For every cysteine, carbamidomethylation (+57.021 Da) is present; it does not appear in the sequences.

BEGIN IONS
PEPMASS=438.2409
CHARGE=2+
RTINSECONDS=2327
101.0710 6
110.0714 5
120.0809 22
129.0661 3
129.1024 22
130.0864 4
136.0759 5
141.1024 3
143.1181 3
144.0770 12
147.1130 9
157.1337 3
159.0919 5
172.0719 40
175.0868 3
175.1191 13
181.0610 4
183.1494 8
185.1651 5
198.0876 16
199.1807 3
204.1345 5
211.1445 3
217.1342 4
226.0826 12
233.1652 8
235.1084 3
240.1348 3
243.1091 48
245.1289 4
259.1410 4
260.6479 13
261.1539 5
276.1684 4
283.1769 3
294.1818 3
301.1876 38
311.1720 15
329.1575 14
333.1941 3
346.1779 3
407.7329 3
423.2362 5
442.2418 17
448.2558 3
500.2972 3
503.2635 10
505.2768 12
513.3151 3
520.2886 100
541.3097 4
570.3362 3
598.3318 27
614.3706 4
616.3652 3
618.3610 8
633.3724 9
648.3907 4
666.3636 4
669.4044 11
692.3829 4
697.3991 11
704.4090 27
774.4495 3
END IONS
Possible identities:
#1 [Carbamyl]-QAIPFTR (0.90)
Modifications: carbamylation on the N-terminus
Calculated monoisotopic mass: 874.4661 Da
Mass error: +1.3 ppm
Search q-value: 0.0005
Precursor neutral mass: 874.467 Da
Peak annotations:
imm. Q: 101.07
imm. F: 120.08
a1: 144.08
b1: 172.07
y1: 175.12
int IP-CO: 183.15
int IP: 211.14
int PF-CO: 217.13
b2-NH3: 226.08
b2: 243.11
int PF: 245.13
y2-NH3: 259.14
y4²⁺: 260.65
y2: 276.17
int PFT: 346.18
y3: 423.24
y4-NH3: 503.26
y4: 520.29
y5: 633.37
y6: 704.41

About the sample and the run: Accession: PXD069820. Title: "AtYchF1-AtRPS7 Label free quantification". Taxonomy: Arabidopsis thaliana. Recorded for this sample: material: whole seedlings; time: 11 days old. The proteins had been digested by trypsin. Fragmentation: HCD; instrument: Orbitrap Fusion Lumos.